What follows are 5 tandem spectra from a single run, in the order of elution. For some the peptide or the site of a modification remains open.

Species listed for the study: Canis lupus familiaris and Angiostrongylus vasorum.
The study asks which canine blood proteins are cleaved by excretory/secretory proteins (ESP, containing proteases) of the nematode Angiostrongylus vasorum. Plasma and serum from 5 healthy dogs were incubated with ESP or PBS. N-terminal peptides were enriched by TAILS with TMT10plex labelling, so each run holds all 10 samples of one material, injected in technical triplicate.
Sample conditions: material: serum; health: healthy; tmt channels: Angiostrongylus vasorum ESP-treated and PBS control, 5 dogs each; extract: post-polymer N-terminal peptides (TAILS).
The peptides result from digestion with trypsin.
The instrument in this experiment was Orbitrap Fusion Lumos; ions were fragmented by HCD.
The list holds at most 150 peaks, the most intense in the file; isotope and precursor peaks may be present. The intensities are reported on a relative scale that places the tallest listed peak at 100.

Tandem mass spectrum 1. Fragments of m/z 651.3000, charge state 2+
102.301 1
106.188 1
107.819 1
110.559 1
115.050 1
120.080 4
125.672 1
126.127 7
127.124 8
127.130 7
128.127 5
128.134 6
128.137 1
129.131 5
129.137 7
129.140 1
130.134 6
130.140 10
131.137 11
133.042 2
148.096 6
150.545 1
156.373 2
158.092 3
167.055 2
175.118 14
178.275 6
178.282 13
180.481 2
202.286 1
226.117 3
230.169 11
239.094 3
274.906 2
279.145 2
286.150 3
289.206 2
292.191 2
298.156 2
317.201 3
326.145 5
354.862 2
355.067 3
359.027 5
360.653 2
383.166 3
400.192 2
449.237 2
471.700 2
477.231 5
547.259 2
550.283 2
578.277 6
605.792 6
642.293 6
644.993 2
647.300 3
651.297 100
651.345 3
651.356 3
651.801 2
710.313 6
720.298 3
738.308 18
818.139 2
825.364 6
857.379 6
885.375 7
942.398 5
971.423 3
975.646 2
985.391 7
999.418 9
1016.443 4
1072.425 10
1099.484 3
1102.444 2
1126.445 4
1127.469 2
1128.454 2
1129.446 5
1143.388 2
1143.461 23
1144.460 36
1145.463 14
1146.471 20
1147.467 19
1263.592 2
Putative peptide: (+229.16)-SC(+57.02)TC(+57.02)FGGQR
Match confidence: 0.99
Molecular formula: C49[13C]4H85N16[15N]O17S2 | Backbone bonds with an ion: 8 of 8 | Peptide ends: one end was not made by the enzyme | Order not shown by the fragments: none
Assignments:
y1 175.12
y7 825.36
y8 985.39
b1 317.20
b2 477.23
b3 578.28
b4 738.31
b5 885.38
b6 942.40
b7 999.42
b8 1127.47
y1-NH3 158.09
y2-NH3 286.15
y4-NH3 400.19
y5-NH3 547.26
b4-H2O 720.30
a1 289.21
a2 449.24
a3 550.28
a4 710.31
a5 857.38
a7 971.42
a8 1099.48
prec-H2O++ 642.29
prec++ 651.30
imm(F) 120.08
imm(C(cam)) 133.04
tag ion 230.17
reporter 126.13
reporter 127.12
reporter 127.13
reporter 128.13
reporter 128.13
reporter 128.14
reporter 129.13
reporter 129.14
reporter 129.14
reporter 130.13
reporter 130.14
reporter 131.14
prec++ 13C 651.80

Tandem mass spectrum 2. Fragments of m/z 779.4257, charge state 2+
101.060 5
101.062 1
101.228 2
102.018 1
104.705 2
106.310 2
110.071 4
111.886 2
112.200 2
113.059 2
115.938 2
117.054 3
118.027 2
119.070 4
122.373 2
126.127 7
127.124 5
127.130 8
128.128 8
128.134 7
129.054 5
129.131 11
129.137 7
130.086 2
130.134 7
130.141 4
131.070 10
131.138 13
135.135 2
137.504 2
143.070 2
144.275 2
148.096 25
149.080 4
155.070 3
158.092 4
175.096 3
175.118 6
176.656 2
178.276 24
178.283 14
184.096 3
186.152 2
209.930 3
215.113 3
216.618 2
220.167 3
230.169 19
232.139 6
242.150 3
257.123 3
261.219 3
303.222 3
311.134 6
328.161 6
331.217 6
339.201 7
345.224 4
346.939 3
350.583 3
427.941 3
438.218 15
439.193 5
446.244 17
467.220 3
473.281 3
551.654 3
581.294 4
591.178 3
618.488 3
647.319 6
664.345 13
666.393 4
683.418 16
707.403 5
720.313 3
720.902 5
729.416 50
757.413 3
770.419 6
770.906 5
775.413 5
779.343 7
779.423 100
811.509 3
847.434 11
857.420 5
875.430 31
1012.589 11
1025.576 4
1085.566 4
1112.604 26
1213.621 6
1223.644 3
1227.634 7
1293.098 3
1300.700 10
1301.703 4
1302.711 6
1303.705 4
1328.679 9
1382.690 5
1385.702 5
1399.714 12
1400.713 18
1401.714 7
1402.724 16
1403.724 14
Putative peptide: (+229.16)-TDSNK(+100.02)PLQLGR
Match confidence: 0.90
Molecular formula: C63[13C]4H113N18[15N]O23 | Backbone bonds with an ion: 9 of 10 | Order not shown by the fragments: P6-L7
Assignments:
y1 175.12
y2 232.14
y3 345.22
y4 473.28
y6 683.42
y8 1025.58
y9 1112.60
y10 1227.63
b1 331.22
b2 446.24
b4 647.32
b5 875.43
b5++ 438.22
b7 1085.57
b8 1213.62
y1-NH3 158.09
y2-NH3 215.11
y6-NH3 666.39
b5-H2O 857.42
a1 303.22
a5 847.43
prec-H2O++ 770.42
prec-NH3++ 770.91
prec++ 779.42
int PLQ 339.20
tag ion 230.17
reporter 126.13
reporter 127.12
reporter 127.13
reporter 128.13
reporter 128.13
reporter 129.13
reporter 129.14
reporter 130.13
reporter 130.14
reporter 131.14

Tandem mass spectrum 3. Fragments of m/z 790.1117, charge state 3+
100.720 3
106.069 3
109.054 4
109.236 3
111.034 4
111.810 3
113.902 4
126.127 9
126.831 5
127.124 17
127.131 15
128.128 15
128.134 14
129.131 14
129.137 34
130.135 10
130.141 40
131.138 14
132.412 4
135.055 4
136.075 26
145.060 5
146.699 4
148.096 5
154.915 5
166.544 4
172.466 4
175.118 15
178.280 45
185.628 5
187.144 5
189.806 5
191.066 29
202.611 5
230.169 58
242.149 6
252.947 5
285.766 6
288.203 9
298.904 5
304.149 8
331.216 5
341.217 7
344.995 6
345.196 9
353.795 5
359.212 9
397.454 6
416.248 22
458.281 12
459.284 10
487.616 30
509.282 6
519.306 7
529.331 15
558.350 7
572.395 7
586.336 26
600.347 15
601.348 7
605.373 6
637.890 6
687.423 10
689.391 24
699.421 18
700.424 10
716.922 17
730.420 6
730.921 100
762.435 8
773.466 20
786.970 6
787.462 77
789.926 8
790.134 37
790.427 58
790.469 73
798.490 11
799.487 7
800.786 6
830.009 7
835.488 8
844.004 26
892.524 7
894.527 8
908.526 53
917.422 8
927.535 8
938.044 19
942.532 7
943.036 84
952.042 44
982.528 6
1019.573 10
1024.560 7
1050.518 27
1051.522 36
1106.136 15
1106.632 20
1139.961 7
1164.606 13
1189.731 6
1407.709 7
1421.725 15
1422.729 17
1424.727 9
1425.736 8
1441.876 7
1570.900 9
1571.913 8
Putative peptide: (+229.16)-EVQLVESRGDLVK(+100.02)PGGSLR
Match confidence: 0.30
Assignments:
y1 175.12
y2 288.20
b1 359.21
b2 458.28
b3 586.34
b4 699.42
b5 798.49
b6 927.54
a1 331.22
a3 558.35
tag ion 230.17
reporter 126.13
reporter 127.12
reporter 127.13
reporter 128.13
reporter 128.13
reporter 129.13
reporter 129.14
reporter 130.14
reporter 130.14
reporter 131.14
b4 13C 700.42
b5 13C 799.49

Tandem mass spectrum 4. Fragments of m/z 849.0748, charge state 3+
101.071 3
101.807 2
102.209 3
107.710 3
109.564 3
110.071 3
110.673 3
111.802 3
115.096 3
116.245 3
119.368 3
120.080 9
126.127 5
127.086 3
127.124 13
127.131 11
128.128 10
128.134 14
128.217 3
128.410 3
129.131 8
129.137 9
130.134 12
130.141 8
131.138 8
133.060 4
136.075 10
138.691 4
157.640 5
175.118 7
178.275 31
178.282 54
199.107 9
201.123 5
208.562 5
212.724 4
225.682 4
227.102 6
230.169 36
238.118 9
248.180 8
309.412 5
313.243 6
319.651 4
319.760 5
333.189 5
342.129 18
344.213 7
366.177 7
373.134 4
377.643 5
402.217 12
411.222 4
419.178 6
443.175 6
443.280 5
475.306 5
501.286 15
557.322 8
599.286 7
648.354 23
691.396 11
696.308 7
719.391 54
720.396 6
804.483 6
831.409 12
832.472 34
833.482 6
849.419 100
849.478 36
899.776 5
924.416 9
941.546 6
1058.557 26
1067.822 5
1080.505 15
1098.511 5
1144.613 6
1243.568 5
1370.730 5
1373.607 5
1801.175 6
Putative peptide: (+229.16)-GDVFALPEDEYGVIDD(-18.01)HEGTR
Match confidence: 0.85
Molecular formula: C109[13C]4H166N27[15N]O39 | Backbone bonds with an ion: 12 of 20 | Order not shown by the fragments: G1-D2, P7-E10, G12-V13, I14-D15, H17-E18, G19-T20
Assignments:
y1 175.12
y3 333.19
y5 599.29
y6 696.31
y8 924.42
y10 1080.51
y11 1243.57
b2 402.22
b3 501.29
b4 648.35
b5 719.39
b6 832.47
a5 691.40
a6 804.48
int PED 342.13
int ALPE 411.22
imm(H) 110.07
imm(F) 120.08
imm(Y) 136.08
tag ion 230.17
reporter 126.13
reporter 127.12
reporter 127.13
reporter 128.13
reporter 128.13
reporter 129.13
reporter 129.14
reporter 130.13
reporter 130.14
reporter 131.14
b5 13C 720.40
b6 13C 833.48

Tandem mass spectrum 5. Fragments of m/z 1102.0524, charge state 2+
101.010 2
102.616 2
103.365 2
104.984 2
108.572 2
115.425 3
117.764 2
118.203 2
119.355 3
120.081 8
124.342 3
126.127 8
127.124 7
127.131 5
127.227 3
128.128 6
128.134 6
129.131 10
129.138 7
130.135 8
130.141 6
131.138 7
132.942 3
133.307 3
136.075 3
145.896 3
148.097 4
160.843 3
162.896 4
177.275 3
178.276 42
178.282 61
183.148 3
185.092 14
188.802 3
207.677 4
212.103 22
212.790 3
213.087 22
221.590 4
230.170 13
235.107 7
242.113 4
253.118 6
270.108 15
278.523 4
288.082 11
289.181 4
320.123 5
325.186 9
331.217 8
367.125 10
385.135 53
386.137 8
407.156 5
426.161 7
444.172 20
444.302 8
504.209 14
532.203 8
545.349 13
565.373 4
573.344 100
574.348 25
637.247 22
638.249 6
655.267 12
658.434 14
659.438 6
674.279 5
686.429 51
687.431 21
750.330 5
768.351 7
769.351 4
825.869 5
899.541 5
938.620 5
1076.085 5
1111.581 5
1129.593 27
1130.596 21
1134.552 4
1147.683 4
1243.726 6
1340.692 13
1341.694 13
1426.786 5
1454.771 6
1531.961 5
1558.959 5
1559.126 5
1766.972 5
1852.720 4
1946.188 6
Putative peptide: (+229.16)-TLEIPGSSDPNIIPDGDFS
Match confidence: 0.99
Molecular formula: C94[13C]4H152N21[15N]O35 | Backbone bonds with an ion: 9 of 18 | Peptide ends: one end was not made by the enzyme | Order not shown by the fragments: P5-D9, P10-N11, P14-D17, F18-S19
Assignments:
y2 253.12
y6 637.25
y7 750.33
b1 331.22
b2 444.30
b3 573.34
b4 686.43
b9 1129.59
b11 1340.69
y2-H2O 235.11
y4-H2O 407.16
b9-H2O 1111.58
a3 545.35
a4 658.43
int PGS 242.11
int PDG 270.11
int DGD 288.08
int GDF 320.12
int PNI 325.19
int PDGD 385.14
int PGSSD 444.17
int PDGDF 532.20
imm(F) 120.08
tag ion 230.17
reporter 126.13
reporter 127.12
reporter 127.13
reporter 128.13
reporter 128.13
reporter 129.13
reporter 129.14
reporter 130.14
reporter 130.14
reporter 131.14
int PDGD 13C 386.14
b3 13C 574.35
y6 13C 638.25
a4 13C 659.44
b4 13C 687.43
b9 13C 1130.60
b11 13C 1341.69